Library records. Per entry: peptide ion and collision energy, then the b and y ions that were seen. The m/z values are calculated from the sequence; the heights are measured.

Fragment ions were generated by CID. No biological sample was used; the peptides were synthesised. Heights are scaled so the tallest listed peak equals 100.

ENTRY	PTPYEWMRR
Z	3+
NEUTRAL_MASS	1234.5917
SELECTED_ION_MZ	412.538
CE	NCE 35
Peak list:
- [166.114, 1%] "y2++"
- [175.119, 1%] "y1"
- [199.108, 11%] "b2"
- [296.160, 1%] "b3"
- [324.674, 4%] "y4++"
- [331.220, 1%] "y2"
- [389.195, 1%] "y5++"
- [459.224, 1%] "b4"
- [462.261, 1%] "y3"
- [470.727, 2%] "y6++"
- [519.253, 100%] "y7++"
- [531.247, 1%] "b8++"
- [569.777, 7%] "y8++"
- [588.266, 1%] "b5"
- [648.340, 1%] "y4"
- [774.346, 1%] "b6"
- [777.382, 1%] "y5"

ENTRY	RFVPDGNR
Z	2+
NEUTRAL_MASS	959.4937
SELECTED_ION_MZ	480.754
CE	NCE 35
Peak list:
- [175.119, 7%] "y1"
- [279.635, 1%] "y5++"
- [289.162, 1%] "y2"
- [304.177, 1%] "b2"
- [308.166, 1%] "b5++"
- [329.169, 6%] "y6++"
- [346.183, 92%] "y3"
- [393.698, 1%] "b7++"
- [403.245, 14%] "b3"
- [461.210, 1%] "y4"
- [500.298, 1%] "b4"
- [558.263, 8%] "y5"
- [615.325, 100%] "b5"
- [657.331, 4%] "y6"
- [672.346, 2%] "b6"
- [786.389, 8%] "b7"
- [804.400, 12%] "y7"

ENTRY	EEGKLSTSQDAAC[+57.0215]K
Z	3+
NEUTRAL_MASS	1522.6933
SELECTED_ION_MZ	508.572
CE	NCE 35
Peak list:
- [147.113, 2%] "y1"
- [154.075, 1%] "y2++"
- [225.112, 1%] "y4++"
- [259.092, 2%] "b2"
- [282.626, 10%] "y5++"
- [307.143, 6%] "y2"
- [316.114, 1%] "b3"
- [322.666, 3%] "b6++"
- [346.655, 27%] "y6++"
- [373.190, 1%] "b7++"
- [378.181, 34%] "y3"
- [390.171, 25%] "y7++"
- [440.695, 24%] "y8++"
- [444.209, 3%] "b4"
- [449.218, 33%] "y4"
- [480.735, 2%] "b9++"
- [538.249, 2%] "b10++"
- [540.753, 28%] "y10++"
- [557.293, 2%] "b5"
- [564.245, 100%] "y5"
- [573.767, 3%] "b11++"
- [604.801, 2%] "y11++"
- [609.286, 3%] "b12++"
- [633.311, 18%] "y12++"
- [644.325, 6%] "b6"
- [692.303, 27%] "y6"
- [745.373, 1%] "b7"
- [779.335, 7%] "y7"
- [832.405, 1%] "b8"
- [880.383, 2%] "y8"
- [1075.490, 1%] "b10"

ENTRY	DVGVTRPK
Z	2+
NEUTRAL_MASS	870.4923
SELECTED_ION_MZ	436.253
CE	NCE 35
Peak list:
- [147.113, 1%] "y1"
- [215.103, 24%] "b2"
- [244.166, 8%] "y2"
- [251.161, 1%] "y4++"
- [272.124, 22%] "b3"
- [300.695, 2%] "y5++"
- [314.674, 1%] "b6++"
- [329.206, 41%] "y6++"
- [363.201, 1%] "b7++"
- [371.193, 14%] "b4"
- [378.740, 92%] "y7++"
- [400.267, 7%] "y3"
- [472.240, 3%] "b5"
- [501.314, 66%] "y4"
- [600.383, 10%] "y5"
- [628.341, 12%] "b6"
- [657.404, 100%] "y6"
- [725.394, 1%] "b7"
- [756.473, 1%] "y7"

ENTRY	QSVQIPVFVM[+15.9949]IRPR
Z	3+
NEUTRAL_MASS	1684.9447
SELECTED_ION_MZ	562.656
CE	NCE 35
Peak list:
- [175.119, 3%] "y1"
- [216.098, 3%] "b2"
- [271.182, 2%] "y4++"
- [272.172, 7%] "y2"
- [315.166, 7%] "b3"
- [394.234, 4%] "y6++"
- [428.273, 5%] "y3"
- [443.225, 3%] "b4"
- [467.768, 9%] "y7++"
- [517.302, 6%] "y8++"
- [541.357, 18%] "y4"
- [565.829, 42%] "y9++"
- [622.371, 49%] "y10++"
- [653.362, 1%] "b6"
- [686.400, 98%] "y11++"
- [688.392, 3%] "y5"
- [735.934, 100%] "y12++"
- [752.430, 1%] "b7"
- [756.424, 4%] "b13++"
- [779.450, 10%] "y13++"
- [787.461, 9%] "y6"
- [899.499, 1%] "b8"
- [934.529, 2%] "y7"
- [1033.598, 1%] "y8"
- [1130.650, 1%] "y9"

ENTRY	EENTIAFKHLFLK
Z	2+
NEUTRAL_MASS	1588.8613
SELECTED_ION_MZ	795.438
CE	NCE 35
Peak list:
- [259.092, 5%] "b2"
- [260.197, 8%] "y2"
- [373.135, 5%] "b3"
- [393.255, 2%] "y6++"
- [407.265, 22%] "y3"
- [467.237, 5%] "b8++"
- [474.183, 8%] "b4"
- [502.308, 5%] "y8++"
- [520.349, 13%] "y4"
- [558.850, 5%] "y9++"
- [587.267, 11%] "b5"
- [592.309, 5%] "b10++"
- [609.374, 7%] "y10++"
- [657.408, 63%] "y5"
- [658.304, 29%] "b6"
- [665.843, 14%] "b11++"
- [666.395, 62%] "y11++"
- [722.385, 61%] "b12++"
- [730.917, 16%] "y12++"
- [785.503, 24%] "y6"
- [805.373, 3%] "b7"
- [932.572, 42%] "y7"
- [933.468, 30%] "b8"
- [1003.609, 100%] "y8"
- [1070.526, 3%] "b9"
- [1116.693, 26%] "y9"
- [1183.611, 19%] "b10"
- [1217.740, 5%] "y10"
- [1330.679, 17%] "b11"
- [1331.783, 19%] "y11"
- [1443.763, 11%] "b12"
- [1460.826, 1%] "y12"

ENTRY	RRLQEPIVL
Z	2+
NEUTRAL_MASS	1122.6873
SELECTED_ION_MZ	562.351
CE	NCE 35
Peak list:
- [231.170, 15%] "y2"
- [277.680, 7%] "b4++"
- [313.210, 6%] "b2"
- [342.201, 57%] "b5++"
- [344.254, 1%] "y3"
- [390.727, 23%] "b6++"
- [426.294, 8%] "b3"
- [441.307, 29%] "y4"
- [447.269, 100%] "b7++"
- [484.300, 1%] "y8++"
- [496.804, 97%] "b8++"
- [554.352, 61%] "b4"
- [570.350, 1%] "y5"
- [683.395, 45%] "b5"
- [698.408, 1%] "y6"
- [780.448, 1%] "b6"
- [811.492, 1%] "y7"
- [893.532, 7%] "b7"
- [967.594, 3%] "y8"
- [992.600, 1%] "b8"

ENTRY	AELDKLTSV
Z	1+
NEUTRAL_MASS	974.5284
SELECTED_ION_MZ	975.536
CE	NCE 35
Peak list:
- [314.171, 2%] "b3"
- [419.250, 1%] "y4"
- [429.198, 13%] "b4"
- [547.345, 13%] "y5"
- [557.293, 23%] "b5"
- [662.372, 10%] "y6"
- [670.377, 100%] "b6"
- [771.425, 91%] "b7"
- [775.456, 19%] "y7"
- [858.457, 68%] "b8"
- [904.499, 2%] "y8"

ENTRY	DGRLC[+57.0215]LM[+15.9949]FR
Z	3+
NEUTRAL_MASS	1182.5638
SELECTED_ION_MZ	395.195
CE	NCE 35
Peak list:
- [161.597, 1%] "y2++"
- [165.082, 1%] "b3++"
- [173.056, 2%] "b2"
- [175.119, 5%] "y1"
- [221.624, 2%] "b4++"
- [235.115, 8%] "y3++"
- [291.657, 21%] "y4++"
- [301.639, 43%] "b5++"
- [322.187, 64%] "y2"
- [329.157, 12%] "b3"
- [358.181, 32%] "b6++"
- [371.672, 15%] "y5++"
- [428.214, 10%] "y6++"
- [431.699, 38%] "b7++"
- [442.241, 12%] "b4"
- [469.223, 100%] "y3"
- [505.233, 4%] "b8++"
- [506.265, 18%] "y7++"
- [534.776, 15%] "y8++"
- [582.307, 50%] "y4"
- [602.271, 26%] "b5"
- [715.356, 7%] "b6"
- [742.337, 5%] "y5"
- [855.422, 1%] "y6"
- [862.391, 1%] "b7"

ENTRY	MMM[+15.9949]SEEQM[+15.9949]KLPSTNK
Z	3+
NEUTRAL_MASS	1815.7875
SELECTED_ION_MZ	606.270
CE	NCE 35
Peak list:
- [225.121, 1%] "y4++"
- [261.156, 1%] "y2"
- [263.088, 7%] "b2"
- [273.648, 1%] "y5++"
- [330.190, 1%] "y6++"
- [362.203, 1%] "y3"
- [394.237, 1%] "y7++"
- [410.124, 5%] "b3"
- [449.235, 2%] "y4"
- [467.755, 3%] "y8++"
- [497.156, 1%] "b4"
- [531.784, 3%] "y9++"
- [546.288, 36%] "y5"
- [579.719, 12%] "b9++"
- [596.306, 6%] "y10++"
- [636.261, 11%] "b10++"
- [659.372, 4%] "y6"
- [660.827, 8%] "y11++"
- [684.787, 1%] "b11++"
- [704.343, 41%] "y12++"
- [728.303, 1%] "b12++"
- [755.241, 3%] "b6"
- [777.861, 100%] "y13++"
- [778.827, 15%] "b13++"
- [787.467, 2%] "y7"
- [835.848, 2%] "b14++"
- [843.381, 39%] "y14++"
- [883.299, 1%] "b7"
- [934.503, 1%] "y8"
- [1030.335, 2%] "b8"
- [1062.561, 1%] "y9"
- [1158.430, 1%] "b9"
- [1191.604, 1%] "y10"
- [1271.514, 1%] "b10"
- [1407.678, 1%] "y12"

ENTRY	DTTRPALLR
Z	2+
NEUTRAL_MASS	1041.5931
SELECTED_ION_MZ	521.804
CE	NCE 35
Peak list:
- [175.119, 7%] "y1"
- [217.082, 1%] "b2"
- [285.192, 1%] "y5++"
- [286.145, 1%] "b5++"
- [288.203, 1%] "y2"
- [318.130, 1%] "b3"
- [363.243, 1%] "y6++"
- [378.206, 1%] "b7++"
- [401.287, 1%] "y3"
- [413.767, 4%] "y7++"
- [434.748, 1%] "b8++"
- [464.290, 100%] "y8++"
- [472.324, 1%] "y4"
- [474.231, 7%] "b4"
- [569.377, 30%] "y5"
- [571.283, 1%] "b5"
- [642.321, 1%] "b6"
- [725.478, 1%] "y6"
- [755.405, 9%] "b7"
- [826.526, 1%] "y7"
- [868.489, 15%] "b8"